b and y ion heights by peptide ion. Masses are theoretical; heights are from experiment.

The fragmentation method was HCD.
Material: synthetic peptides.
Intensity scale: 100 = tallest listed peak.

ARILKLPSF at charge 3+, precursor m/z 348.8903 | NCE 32
166.09 / 100 = y1+
228.15 / 33 = b2+
253.12 / 17 = y2+
341.23 / 37 = b3+
348.25 / 54 = b6++
350.17 / 17 = y3+
454.31 / 18 = b4+
582.41 / 54 = b5+

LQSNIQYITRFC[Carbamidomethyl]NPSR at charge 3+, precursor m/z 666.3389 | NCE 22
175.12 / 1 = y1+
242.15 / 16 = b2+
329.18 / 2 = b3+
443.22 / 1 = b4+
468.73 / 1 = y7++
519.25 / 1 = y8++
556.31 / 1 = b5+
575.79 / 2 = y9++
609.34 / 1 = b10++
657.32 / 8 = y10++
721.35 / 13 = y11++
777.90 / 4 = y12++
834.92 / 9 = y13++
847.43 / 1 = b7+
878.43 / 100 = y14++
942.46 / 6 = y15++

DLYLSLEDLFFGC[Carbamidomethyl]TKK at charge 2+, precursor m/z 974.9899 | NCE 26
147.11 / 8 = y1+
229.12 / 28 = b2+
275.21 / 3 = y2+
376.26 / 7 = y3+
392.18 / 100 = b3+
505.27 / 27 = b4+
536.29 / 7 = y4+
558.28 / 4 = y9++
592.30 / 18 = b5+
593.31 / 34 = y5+
679.34 / 5 = y11++
705.38 / 8 = b6+
722.86 / 31 = y12++
740.38 / 37 = y6+
779.40 / 52 = y13++
834.42 / 12 = b7+
860.93 / 56 = y14++
887.44 / 40 = y7+
917.48 / 16 = y15++
949.45 / 17 = b8+
1000.53 / 33 = y8+
1062.54 / 10 = b9+
1115.56 / 37 = y9+
1209.60 / 6 = b10+
1244.60 / 62 = y10+
1356.67 / 1 = b11+
1357.68 / 34 = y11+
1444.71 / 67 = y12+
1557.80 / 16 = y13+

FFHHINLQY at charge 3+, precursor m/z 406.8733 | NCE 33
182.08 / 100 = y1+
285.13 / 11 = b4++
295.14 / 7 = b2+
341.68 / 12 = b5++
398.70 / 100 = b6++
432.20 / 41 = b3+
455.24 / 21 = b7++
536.27 / 1 = y8++
569.26 / 50 = b4+
682.35 / 25 = b5+
796.39 / 42 = b6+
909.47 / 5 = b7+